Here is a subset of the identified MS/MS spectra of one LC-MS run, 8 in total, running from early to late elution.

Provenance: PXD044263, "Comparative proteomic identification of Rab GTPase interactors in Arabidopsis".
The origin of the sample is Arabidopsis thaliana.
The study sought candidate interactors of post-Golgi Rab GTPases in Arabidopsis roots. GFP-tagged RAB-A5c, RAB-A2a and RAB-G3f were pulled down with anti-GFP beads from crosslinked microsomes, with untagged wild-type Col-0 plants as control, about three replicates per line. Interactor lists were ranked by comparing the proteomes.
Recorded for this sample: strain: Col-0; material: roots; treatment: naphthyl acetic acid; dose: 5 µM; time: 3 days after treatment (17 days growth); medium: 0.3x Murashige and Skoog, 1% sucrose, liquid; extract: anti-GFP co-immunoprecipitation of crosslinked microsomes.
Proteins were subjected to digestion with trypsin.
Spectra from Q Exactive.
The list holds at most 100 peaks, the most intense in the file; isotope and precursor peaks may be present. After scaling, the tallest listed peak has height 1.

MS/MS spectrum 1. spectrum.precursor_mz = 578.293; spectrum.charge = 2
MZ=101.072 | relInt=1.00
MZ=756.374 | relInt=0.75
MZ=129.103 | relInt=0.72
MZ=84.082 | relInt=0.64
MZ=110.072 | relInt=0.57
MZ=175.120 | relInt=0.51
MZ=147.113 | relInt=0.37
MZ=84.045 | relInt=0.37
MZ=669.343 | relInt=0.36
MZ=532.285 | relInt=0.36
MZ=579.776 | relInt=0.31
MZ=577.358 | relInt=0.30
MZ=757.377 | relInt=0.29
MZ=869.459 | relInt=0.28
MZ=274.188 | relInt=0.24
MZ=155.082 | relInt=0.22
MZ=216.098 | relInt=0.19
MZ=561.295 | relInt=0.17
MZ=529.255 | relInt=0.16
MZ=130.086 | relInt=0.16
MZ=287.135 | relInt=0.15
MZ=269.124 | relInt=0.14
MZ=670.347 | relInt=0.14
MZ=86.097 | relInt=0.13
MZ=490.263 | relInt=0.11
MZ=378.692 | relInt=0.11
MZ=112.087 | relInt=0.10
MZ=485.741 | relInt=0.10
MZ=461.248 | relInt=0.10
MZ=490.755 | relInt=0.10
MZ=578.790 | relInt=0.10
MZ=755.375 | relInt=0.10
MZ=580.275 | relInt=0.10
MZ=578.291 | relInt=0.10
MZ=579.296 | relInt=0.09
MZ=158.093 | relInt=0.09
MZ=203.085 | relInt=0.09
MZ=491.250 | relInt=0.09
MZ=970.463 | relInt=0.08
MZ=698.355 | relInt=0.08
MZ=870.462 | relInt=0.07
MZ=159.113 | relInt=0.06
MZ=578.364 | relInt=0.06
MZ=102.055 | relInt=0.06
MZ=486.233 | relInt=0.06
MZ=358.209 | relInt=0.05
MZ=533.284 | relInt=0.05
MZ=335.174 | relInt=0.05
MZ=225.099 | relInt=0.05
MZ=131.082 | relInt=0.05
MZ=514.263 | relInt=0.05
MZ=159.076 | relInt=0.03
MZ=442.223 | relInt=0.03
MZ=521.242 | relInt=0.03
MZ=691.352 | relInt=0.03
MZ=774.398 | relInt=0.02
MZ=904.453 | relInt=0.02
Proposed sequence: ASQLSHANTAR (confidence 0.90)
Labelled peaks:
mz,ion
84.045,immonium Q-NH3
86.097,immonium L/I
101.072,immonium Q
110.072,immonium H
112.087,immonium R-NH3
131.082,a2+
158.093,y1-NH3+
159.076,b2+
175.120,y1+
216.098,internal SQ
225.099,internal SH
269.124,b3-H2O+
287.135,b3+
335.174,y6++
378.692,y7++
461.248,y4+
490.263,y9-H2O++
490.755,y9-NH3++
532.285,y5+
533.284,y5+ isotope
669.343,y6+
670.347,y6+ isotope
756.374,y7+
757.377,y7+ isotope
869.459,y8+
870.462,y8+ isotope

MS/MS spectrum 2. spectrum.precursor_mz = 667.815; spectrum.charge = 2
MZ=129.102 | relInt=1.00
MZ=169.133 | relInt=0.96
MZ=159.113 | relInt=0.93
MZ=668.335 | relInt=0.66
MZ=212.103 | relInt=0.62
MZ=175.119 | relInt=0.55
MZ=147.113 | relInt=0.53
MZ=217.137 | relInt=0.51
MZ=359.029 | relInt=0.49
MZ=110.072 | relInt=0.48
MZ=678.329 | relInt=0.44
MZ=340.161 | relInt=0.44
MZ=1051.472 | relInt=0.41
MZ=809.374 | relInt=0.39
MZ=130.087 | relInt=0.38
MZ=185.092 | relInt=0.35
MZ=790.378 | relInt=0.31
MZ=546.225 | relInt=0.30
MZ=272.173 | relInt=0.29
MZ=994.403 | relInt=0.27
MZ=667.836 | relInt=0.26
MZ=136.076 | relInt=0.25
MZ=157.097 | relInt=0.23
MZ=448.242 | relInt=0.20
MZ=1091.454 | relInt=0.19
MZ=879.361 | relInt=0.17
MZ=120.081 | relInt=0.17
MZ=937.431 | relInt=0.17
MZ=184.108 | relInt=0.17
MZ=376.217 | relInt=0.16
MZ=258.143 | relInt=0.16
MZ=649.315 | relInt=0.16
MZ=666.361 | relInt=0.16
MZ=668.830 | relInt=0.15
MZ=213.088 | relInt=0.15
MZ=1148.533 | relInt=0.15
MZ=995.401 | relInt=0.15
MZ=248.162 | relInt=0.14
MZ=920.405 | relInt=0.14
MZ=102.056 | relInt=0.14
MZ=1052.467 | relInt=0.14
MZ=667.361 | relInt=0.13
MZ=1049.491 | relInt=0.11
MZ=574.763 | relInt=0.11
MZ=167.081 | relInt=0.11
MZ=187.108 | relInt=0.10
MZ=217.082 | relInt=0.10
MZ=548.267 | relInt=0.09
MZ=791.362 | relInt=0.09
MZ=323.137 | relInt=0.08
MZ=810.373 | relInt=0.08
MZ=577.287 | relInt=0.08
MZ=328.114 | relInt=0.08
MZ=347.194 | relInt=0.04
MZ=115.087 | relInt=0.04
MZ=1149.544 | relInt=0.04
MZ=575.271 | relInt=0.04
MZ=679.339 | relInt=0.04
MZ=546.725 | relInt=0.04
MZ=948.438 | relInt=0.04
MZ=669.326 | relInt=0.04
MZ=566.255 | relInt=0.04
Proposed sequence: SVPNQMTETAEK (confidence 0.99)
Labelled peaks:
mz,ion
102.056,immonium E
129.102,y1-H2O+
130.087,y1-NH3+
147.113,y1+
159.113,a2+
187.108,b2+
258.143,y2-H2O+
340.161,internal PNQ
347.194,y3+
448.242,y4+
566.255,y10-NH3++
574.763,y10++
575.271,y10++ isotope
577.287,y5+
678.329,y6+
791.362,y7-H2O+
809.374,y7+
810.373,y7+ isotope
920.405,y8-NH3+
937.431,y8+
1051.472,y9+
1052.467,y9+ isotope
1148.533,y10+
1149.544,y10+ isotope
Likely also present: LMPDDDTGDGATK (2+), giving y2+ 248.162, y4+ 376.217, y6+ 548.267, y7+ 649.315, y10+ 994.403, y11+ 1091.454

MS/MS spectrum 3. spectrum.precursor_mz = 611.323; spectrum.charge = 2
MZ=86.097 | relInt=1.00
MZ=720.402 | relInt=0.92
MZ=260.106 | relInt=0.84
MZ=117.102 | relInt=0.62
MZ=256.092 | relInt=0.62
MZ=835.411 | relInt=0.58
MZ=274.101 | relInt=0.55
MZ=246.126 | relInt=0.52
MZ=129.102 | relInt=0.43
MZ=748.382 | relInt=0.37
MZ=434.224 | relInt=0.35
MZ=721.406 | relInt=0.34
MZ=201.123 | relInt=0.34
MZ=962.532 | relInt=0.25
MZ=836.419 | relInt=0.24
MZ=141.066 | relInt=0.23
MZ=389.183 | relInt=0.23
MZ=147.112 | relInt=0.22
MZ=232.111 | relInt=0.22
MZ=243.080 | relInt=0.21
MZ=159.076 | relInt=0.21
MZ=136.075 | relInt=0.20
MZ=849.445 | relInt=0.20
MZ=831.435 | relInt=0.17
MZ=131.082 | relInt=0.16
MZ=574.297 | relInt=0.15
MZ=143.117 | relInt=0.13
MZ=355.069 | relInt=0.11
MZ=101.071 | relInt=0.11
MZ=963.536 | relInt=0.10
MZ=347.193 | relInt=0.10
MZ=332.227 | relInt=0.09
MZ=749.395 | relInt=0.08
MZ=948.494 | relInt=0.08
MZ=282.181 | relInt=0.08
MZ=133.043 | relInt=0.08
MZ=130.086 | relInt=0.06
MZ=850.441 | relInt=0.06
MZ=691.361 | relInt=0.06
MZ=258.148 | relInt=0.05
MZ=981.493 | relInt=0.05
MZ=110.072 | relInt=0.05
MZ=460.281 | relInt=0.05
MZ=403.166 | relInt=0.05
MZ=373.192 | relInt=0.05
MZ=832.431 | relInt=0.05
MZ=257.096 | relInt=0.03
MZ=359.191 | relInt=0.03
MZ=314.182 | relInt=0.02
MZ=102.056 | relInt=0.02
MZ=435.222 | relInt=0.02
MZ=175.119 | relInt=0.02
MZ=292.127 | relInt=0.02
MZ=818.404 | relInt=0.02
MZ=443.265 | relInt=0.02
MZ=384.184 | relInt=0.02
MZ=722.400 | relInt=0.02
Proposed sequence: VC(+57.02)IEPYQGKK (confidence 0.90)
Labelled peaks:
mz,ion
86.097,immonium L/I
101.071,immonium Q
102.056,immonium E
129.102,y1-H2O+
130.086,y1-NH3+
133.043,immonium C(cam)
136.075,immonium Y
147.112,y1+
232.111,a2+
260.106,b2+
314.182,internal QGK
332.227,y3+
373.192,b3+
389.183,internal PYQ
403.166,internal C(+57.02)IE
443.265,y4-NH3+
460.281,y4+
574.297,internal PYQGK
720.402,y6+
721.406,y6+ isotope
831.435,y7-H2O+
832.431,y7-H2O+ isotope
849.445,y7+
850.441,y7+ isotope
962.532,y8+
963.536,y8+ isotope
Likely also present: ASDLSGGSISAEK (2+), giving b2+ 159.076, b3+ 274.101, y3+ 347.193, y4+ 434.224, y7+ 691.361, y8+ 748.382, y9+ 835.411, y10+ 948.494

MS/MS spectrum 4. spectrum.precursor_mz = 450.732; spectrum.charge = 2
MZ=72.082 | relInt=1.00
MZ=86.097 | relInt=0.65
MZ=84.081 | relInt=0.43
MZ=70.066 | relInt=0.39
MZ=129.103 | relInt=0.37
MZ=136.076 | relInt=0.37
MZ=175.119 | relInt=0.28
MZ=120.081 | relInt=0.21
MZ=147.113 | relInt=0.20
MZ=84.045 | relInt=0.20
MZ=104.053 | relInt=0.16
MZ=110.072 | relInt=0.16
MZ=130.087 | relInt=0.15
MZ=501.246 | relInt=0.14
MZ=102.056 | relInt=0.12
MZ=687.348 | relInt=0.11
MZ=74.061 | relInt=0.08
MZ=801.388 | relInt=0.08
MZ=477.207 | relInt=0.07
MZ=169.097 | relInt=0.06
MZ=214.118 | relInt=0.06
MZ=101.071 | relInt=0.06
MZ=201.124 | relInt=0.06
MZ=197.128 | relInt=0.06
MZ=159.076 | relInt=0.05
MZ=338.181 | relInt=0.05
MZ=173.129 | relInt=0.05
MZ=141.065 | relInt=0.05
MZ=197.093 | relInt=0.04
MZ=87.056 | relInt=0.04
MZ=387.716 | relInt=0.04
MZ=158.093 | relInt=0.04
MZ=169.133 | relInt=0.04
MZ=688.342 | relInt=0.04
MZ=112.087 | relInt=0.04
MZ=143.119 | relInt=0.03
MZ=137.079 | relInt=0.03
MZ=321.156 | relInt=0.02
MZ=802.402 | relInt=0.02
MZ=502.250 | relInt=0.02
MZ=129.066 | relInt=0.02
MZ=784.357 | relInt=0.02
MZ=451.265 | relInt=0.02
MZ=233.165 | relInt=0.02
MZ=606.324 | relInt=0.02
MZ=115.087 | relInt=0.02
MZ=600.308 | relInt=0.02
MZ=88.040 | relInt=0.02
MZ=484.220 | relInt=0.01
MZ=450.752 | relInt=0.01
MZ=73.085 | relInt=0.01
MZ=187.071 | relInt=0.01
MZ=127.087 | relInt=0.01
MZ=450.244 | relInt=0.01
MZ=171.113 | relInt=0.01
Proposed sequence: VNSVYYR (confidence 0.99)
Labelled peaks:
mz,ion
72.082,immonium V
73.085,immonium V isotope
87.056,immonium N
112.087,immonium R-NH3
136.076,immonium Y
137.079,immonium Y isotope
158.093,y1-NH3+
175.119,y1+
197.093,b2-NH3+
214.118,b2+
321.156,y2-NH3+
338.181,y2+
484.220,y3-NH3+
501.246,y3+
502.250,y3+ isotope
600.308,y4+
687.348,y5+
784.357,y6-NH3+
801.388,y6+

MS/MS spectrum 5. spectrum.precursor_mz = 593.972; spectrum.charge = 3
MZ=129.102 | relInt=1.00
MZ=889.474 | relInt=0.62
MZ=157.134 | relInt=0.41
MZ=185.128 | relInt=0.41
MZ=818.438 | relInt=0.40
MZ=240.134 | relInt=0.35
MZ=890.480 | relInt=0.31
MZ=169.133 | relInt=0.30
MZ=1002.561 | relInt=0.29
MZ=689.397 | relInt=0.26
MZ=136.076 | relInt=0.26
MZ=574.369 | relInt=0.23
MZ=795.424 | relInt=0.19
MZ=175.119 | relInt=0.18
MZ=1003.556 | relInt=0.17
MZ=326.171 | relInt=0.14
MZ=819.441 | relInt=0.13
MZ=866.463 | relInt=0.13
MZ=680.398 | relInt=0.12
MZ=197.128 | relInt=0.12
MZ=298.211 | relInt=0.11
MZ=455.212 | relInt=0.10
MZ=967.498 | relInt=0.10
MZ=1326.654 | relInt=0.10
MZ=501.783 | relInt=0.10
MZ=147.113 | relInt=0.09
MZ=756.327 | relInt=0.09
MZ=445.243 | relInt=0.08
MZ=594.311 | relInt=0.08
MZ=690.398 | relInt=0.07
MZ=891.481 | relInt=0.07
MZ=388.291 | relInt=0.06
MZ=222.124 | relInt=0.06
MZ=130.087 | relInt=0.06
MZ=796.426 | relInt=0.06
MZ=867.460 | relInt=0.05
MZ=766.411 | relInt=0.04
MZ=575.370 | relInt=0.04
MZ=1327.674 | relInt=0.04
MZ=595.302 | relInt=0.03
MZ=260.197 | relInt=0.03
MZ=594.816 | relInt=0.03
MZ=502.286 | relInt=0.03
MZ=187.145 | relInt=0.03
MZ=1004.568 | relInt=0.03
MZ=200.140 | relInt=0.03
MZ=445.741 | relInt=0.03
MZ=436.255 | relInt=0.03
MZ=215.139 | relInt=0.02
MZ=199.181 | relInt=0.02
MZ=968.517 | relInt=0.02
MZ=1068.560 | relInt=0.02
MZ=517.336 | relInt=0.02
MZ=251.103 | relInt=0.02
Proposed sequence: EKPVEETTADYEKLK (confidence 0.99)
Labelled peaks:
mz,ion
129.102,y1-H2O+
130.087,y1-NH3+
136.076,immonium Y
147.113,y1+
240.134,b2-H2O+
260.197,y2+
326.171,internal PVE
388.291,y3+
436.255,b4-H2O+
455.212,internal PVEE
517.336,y4+
680.398,y5+
795.424,y6+
796.426,y6+ isotope
866.463,y7+
867.460,y7+ isotope
1068.560,y9+
1326.654,y11+

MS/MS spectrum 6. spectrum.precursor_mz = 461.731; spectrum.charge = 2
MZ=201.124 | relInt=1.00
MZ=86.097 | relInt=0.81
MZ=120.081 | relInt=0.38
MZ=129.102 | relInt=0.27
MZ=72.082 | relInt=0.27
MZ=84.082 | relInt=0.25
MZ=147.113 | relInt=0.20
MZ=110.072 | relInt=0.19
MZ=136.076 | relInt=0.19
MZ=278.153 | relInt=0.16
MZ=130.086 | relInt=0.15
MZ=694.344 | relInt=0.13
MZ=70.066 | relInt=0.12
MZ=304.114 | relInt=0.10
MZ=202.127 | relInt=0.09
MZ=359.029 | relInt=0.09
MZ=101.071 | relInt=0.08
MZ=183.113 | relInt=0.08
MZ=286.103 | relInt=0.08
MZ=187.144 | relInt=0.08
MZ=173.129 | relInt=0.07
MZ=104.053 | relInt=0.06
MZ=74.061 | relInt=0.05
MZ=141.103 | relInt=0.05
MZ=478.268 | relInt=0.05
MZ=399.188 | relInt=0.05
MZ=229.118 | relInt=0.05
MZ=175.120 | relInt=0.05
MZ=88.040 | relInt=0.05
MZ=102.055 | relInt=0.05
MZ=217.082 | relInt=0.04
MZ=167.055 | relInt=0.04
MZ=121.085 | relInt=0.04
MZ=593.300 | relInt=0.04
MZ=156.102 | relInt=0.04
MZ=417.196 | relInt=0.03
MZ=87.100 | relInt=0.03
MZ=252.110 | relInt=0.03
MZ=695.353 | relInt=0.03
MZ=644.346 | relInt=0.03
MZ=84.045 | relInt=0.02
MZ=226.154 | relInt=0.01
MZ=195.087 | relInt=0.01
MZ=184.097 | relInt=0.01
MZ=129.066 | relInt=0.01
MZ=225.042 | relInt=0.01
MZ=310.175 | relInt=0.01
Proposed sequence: DLTDSLMK (confidence 0.98)
Labelled peaks:
mz,ion
74.061,immonium T
84.082,immonium K-NH3
86.097,immonium L/I
87.100,immonium L/I isotope
88.040,a1+
104.053,immonium M
129.102,y1-H2O+
130.086,y1-NH3+
147.113,y1+
201.124,a2+
202.127,a2+ isotope
217.082,internal TD
229.118,b2+
278.153,y2+
286.103,internal TDS-H2O
304.114,internal TDS
417.196,internal LTDS
478.268,y4+
593.300,y5+
694.344,y6+
695.353,y6+ isotope

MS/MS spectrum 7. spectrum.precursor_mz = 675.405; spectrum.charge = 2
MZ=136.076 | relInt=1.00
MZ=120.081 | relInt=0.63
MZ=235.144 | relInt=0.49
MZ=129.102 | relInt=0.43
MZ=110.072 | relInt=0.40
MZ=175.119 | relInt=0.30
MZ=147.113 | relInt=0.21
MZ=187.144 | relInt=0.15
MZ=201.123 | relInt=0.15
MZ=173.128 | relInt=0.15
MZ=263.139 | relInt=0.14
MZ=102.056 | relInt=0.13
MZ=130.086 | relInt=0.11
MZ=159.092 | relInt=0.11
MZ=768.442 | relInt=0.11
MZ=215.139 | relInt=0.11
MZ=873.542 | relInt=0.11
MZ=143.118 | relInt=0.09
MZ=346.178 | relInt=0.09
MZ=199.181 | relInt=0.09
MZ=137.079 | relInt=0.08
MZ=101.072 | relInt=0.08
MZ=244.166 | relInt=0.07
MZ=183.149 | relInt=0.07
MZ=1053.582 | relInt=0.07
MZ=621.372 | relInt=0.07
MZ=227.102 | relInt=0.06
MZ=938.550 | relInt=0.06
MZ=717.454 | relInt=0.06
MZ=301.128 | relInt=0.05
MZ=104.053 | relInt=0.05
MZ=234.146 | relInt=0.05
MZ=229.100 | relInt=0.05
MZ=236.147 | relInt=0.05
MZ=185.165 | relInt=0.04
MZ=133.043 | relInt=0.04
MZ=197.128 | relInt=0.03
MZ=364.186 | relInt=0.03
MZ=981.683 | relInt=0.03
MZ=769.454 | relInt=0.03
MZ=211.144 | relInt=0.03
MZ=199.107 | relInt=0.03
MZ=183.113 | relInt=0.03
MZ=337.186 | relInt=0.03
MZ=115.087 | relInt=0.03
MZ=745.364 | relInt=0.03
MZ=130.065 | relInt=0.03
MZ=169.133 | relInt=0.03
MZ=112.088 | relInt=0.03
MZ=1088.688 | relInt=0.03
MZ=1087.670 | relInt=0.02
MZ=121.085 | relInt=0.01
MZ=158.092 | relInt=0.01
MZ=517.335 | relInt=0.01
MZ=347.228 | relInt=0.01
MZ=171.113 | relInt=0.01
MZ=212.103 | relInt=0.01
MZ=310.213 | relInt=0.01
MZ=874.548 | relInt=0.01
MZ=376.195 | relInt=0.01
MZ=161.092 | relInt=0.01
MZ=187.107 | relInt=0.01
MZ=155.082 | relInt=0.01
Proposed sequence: YVTLGVSLGLLSK (confidence 0.99)
Labelled peaks:
mz,ion
129.102,y1-H2O+
130.086,y1-NH3+
136.076,immonium Y
137.079,immonium Y isotope
147.113,y1+
234.146,y2+
235.144,a2+
236.147,a2+ isotope
263.139,b2+
346.178,b3-H2O+
347.228,y3+
364.186,b3+
517.335,y5+
717.454,y7+
873.542,y9+
874.548,y9+ isotope
1087.670,y11+

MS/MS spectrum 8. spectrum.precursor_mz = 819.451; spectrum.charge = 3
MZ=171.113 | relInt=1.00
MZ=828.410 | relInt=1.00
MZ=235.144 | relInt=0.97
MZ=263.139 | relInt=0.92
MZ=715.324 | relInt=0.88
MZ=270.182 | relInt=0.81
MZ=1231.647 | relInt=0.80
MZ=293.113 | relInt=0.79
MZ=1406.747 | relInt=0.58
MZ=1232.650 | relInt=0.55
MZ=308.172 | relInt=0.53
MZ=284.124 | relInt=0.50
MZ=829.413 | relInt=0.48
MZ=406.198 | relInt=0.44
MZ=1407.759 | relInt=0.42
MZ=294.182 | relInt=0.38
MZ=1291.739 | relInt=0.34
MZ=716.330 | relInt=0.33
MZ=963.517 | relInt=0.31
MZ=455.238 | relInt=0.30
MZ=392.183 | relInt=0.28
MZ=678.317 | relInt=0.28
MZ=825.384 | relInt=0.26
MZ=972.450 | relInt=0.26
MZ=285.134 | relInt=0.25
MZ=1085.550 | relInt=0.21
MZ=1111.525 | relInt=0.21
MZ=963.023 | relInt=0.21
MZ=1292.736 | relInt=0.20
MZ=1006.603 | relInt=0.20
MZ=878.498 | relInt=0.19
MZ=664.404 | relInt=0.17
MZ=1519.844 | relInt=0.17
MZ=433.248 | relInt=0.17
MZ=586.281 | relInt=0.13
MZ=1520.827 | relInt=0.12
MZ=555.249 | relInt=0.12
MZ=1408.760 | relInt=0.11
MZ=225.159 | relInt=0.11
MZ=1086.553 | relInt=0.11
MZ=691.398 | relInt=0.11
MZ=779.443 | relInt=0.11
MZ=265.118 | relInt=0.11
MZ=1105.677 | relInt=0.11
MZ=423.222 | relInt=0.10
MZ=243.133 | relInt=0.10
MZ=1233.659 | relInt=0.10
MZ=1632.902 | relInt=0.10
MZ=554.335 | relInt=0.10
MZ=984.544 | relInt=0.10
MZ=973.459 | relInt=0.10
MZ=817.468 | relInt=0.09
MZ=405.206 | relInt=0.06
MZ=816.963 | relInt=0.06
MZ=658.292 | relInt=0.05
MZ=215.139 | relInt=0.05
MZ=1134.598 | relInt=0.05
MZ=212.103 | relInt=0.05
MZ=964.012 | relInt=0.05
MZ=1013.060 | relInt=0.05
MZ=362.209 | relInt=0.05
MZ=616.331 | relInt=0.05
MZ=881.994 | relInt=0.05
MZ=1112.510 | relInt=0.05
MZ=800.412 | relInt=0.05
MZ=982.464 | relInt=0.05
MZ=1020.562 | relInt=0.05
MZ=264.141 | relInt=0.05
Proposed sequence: AVVYVYELIDGEVKVDKIEFK (confidence 0.99)
Labelled peaks:
mz,ion
171.113,b2+
270.182,b3+
294.182,y2+
362.209,internal VVY
392.183,internal VYE
405.206,y3-H2O+
406.198,y3-NH3+
423.222,y3+
433.248,b4+
555.249,internal YVYE
664.404,y5+
779.443,y6+
816.963,y14++
817.468,y14++ isotope
878.498,y7+
963.023,y16++
963.517,y16++ isotope
964.012,y16++ 2nd isotope
1006.603,y8+
1085.550,y18-NH3++
1105.677,y9+
1134.598,y19-H2O++
1291.739,y11+
1292.736,y11+ isotope
1406.747,y12+
1407.759,y12+ isotope
1408.760,y12+ 2nd isotope
1519.844,y13+
1632.902,y14+